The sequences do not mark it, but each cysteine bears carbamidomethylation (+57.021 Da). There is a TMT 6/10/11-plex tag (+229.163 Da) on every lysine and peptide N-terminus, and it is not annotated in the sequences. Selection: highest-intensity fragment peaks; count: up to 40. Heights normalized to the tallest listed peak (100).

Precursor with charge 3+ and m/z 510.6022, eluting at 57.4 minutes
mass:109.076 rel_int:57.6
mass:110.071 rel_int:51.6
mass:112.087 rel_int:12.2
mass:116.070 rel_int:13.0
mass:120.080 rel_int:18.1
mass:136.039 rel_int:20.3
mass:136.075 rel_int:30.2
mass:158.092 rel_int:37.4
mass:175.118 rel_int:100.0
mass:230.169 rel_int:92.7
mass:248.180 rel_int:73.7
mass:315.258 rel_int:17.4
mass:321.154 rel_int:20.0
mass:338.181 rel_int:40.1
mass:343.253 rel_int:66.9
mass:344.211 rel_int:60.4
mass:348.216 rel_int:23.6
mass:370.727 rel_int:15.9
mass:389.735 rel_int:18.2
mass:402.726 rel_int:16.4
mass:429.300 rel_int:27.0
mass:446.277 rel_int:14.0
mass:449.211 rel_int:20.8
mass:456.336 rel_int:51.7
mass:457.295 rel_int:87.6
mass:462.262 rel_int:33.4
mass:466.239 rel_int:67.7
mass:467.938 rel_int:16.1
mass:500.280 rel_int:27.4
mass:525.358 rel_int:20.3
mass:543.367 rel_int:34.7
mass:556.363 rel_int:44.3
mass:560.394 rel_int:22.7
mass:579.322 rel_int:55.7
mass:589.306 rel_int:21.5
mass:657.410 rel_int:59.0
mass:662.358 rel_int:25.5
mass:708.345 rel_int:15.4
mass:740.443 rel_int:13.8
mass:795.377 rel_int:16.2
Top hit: LLSNM(+15.99)M(+15.99)LQYR
Chance of being right: 0.99
Molecular formula: C63[13C]4H113N16[15N]O19S2; Explained intensity: 52%; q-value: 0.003; Protein: Proteasome subunit beta type-8 (Psmb8, P28063); Protein positions: 154-163; Protein's organism: Mus musculus; Order not shown by the fragments: none
Annotation:
112.087  imm(R-NH3)
136.075  imm(Y)
158.092  y1-NH3
175.118  y1
230.169  intact tag
315.258  a1
321.154  y2-NH3
338.181  y2
343.253  b1
449.211  y3-NH3
456.336  b2
466.239  y3
525.358  b3-H2O
543.367  b3
579.322  y4
657.410  b4
662.358  y5-CH4SO
740.443  b5-CH4SO

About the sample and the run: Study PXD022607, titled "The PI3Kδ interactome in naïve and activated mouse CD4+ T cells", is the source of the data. The sample material stems from Mus musculus. The sample: material: CD4+ T cell blasts; extract: streptavidin affinity purification; mixed: p110δ-AviTag vs control pull-down, unstimulated vs TCR-stimulated. Proteolytic enzyme: trypsin. For these measurements the instrument was Q Exactive Plus and fragmentation was done by HCD.